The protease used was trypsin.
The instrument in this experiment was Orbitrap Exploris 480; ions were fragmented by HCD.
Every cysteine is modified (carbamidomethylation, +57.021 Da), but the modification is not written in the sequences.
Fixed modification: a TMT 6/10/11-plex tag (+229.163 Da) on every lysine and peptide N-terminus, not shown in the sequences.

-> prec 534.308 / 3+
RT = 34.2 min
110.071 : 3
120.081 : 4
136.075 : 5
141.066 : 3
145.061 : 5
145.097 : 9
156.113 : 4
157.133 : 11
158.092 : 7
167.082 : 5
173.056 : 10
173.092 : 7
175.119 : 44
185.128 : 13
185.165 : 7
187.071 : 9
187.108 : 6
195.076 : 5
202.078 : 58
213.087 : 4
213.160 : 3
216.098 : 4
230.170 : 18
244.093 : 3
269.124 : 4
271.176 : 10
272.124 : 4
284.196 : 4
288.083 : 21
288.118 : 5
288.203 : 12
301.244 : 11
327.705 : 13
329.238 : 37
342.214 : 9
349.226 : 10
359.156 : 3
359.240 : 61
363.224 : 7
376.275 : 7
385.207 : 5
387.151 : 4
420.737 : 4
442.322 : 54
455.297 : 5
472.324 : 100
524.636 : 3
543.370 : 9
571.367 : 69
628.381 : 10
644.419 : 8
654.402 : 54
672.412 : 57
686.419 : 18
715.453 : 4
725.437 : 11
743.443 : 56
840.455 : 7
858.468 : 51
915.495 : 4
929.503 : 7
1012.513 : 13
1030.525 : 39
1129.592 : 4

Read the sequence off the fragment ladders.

For the precursor at m/z 534.308 in charge state 3+, the neutral mass is 1599.902 Da.

The y ladder begins at 19.018 (water plus a proton) and is read from the C-terminus:
y1 175.119: +156.101 = R
y2 288.203: +113.084 = L/I
y3 359.240: +71.037 = A
y4 472.324: +113.084 = L/I
y6 686.419: +214.095 = maybe D + V; order not shown
y? 929.503: +243.084 = maybe D + Q, or E + N, or G + W; order not shown
Whole peptide (MH+) minus the last y ion: 671.41 = a gap that this step does not resolve

Stepping through the b ions from the N-terminus, beginning from a proton (1.007):
b1 329.238: +328.231 = V with the terminal +229.16
b2 442.322: +113.084 = L/I
b3 571.367: +129.045 = E
b4 672.412: +101.045 = T
b5 743.443: +71.031 = A
b6 858.468: +115.025 = D
b7 915.495: +57.027 = G
b8 1030.525: +115.030 = D
b9 1129.592: +99.067 = V

The match is the peptide VLETADGDVIAIR. Its calculated mass is 1599.903 Da. These steps cannot tell L from I.

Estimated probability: 99%
What each peak is: 175.119: y1 | 288.203: y2 | 359.240: y3 | 472.324: y4 | 686.419: y6 | 929.503: y9 | 329.238: b1 | 442.322: b2 | 571.367: b3 | 672.412: b4 | 743.443: b5 | 858.468: b6 | 915.495: b7 | 1030.525: b8 | 1129.592: b9 | 158.092: y1-NH3 | 271.176: y2-NH3 | 342.214: y3-NH3 | 455.297: y4-NH3 | 654.402: b4-H2O | 725.437: b5-H2O | 1012.513: b8-H2O | 301.244: a1 | 543.370: a3 | 644.419: a4 | 715.453: a5 | 145.061: internal DG-CO | 145.097: internal TA-CO | 157.133: internal IA-CO | 173.056: internal DG | 173.092: internal TA | 185.128: internal IA | 185.165: internal VI-CO | 187.071: internal AD | 213.160: internal VI | 244.093: internal ADG | 272.124: internal GDV | 284.196: internal VIA | 288.083: internal DGD | 288.118: internal TAD | 385.207: internal GDVI | 387.151: internal DGDV | 230.170: intact tag